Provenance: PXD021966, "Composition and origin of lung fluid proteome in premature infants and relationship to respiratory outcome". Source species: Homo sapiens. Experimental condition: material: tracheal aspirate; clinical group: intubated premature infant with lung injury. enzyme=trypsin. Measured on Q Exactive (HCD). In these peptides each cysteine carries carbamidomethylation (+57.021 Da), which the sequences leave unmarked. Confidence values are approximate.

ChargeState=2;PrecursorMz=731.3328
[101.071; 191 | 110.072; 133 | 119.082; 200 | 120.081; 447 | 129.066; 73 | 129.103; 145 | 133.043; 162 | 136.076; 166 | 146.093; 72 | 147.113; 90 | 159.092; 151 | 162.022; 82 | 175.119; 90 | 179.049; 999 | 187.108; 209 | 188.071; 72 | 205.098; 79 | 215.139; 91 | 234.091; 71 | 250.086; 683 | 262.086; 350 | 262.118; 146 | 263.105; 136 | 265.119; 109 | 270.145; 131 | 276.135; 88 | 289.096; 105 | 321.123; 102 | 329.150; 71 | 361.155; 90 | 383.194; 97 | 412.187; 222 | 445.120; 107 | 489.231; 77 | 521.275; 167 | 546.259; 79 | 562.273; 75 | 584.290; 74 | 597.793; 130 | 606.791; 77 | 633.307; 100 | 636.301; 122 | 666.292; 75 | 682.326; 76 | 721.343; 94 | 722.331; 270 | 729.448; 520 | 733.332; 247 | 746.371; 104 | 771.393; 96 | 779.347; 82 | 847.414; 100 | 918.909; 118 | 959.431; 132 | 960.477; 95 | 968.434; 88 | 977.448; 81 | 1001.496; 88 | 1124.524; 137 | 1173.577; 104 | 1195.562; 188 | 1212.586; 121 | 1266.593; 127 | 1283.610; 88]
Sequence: QCSILHGPTFAAC
Probability: 75%
Other contenders: -
What each peak is: 179.049 y1; 250.086 y2; 120.081 Imm-F; 722.331 precursor-H2O++; 101.071 a1; 1195.562 b11-NH3; 133.043 Imm-C(cam); 1124.524 b10-NH3; 110.072 Imm-H; 597.793 b11-H2O++; 1266.593 b12-NH3; 1212.586 b11; 289.096 b2; 1173.577 y11; 321.123 y3; 633.307 b12-H2O++; 721.343 b6-H2O; 361.155 internal CSI; 1283.610 b12; 779.347 b7-NH3; 977.448 b9-NH3; 606.791 b11++; 489.231 b9-NH3++; 666.292 y6; 562.273 b10-H2O++; 584.290 b5-H2O